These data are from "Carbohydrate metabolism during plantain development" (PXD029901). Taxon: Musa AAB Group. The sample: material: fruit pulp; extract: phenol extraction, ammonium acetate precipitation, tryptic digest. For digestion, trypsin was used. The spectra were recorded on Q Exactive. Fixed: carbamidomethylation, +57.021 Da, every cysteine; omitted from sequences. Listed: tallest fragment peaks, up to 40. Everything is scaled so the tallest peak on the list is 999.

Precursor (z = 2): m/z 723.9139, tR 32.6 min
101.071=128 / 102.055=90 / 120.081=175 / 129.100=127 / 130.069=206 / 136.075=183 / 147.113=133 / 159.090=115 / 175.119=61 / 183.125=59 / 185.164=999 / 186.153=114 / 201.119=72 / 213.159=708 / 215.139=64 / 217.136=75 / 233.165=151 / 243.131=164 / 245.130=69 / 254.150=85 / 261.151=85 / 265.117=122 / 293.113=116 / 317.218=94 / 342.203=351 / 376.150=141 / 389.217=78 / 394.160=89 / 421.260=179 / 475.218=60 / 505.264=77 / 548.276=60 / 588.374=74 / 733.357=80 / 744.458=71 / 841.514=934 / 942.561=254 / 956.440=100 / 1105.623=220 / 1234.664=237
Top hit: VIEYTPGVTAVGIK
ID confidence: very high
Cleavages seen: 8 of 13
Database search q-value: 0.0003
Order not shown by the fragments: V1-I2, G7-V8, T9-V11, G12-I13
Explained peaks: 102.055 -> imm(E), 136.075 -> imm(Y), 147.113 -> y1, 185.164 -> a2, 213.159 -> b2, 254.150 -> internal-PGV, 265.117 -> internal-YT, 293.113 -> internal-EY, 317.218 -> y3, 342.203 -> b3, 376.150 -> internal-EYT-H2O, 394.160 -> internal-EYT, 421.260 -> y9 2+, 505.264 -> b4, 588.374 -> y6, 744.458 -> y8, 841.514 -> y9, 942.561 -> y10, 1105.623 -> y11, 1234.664 -> y12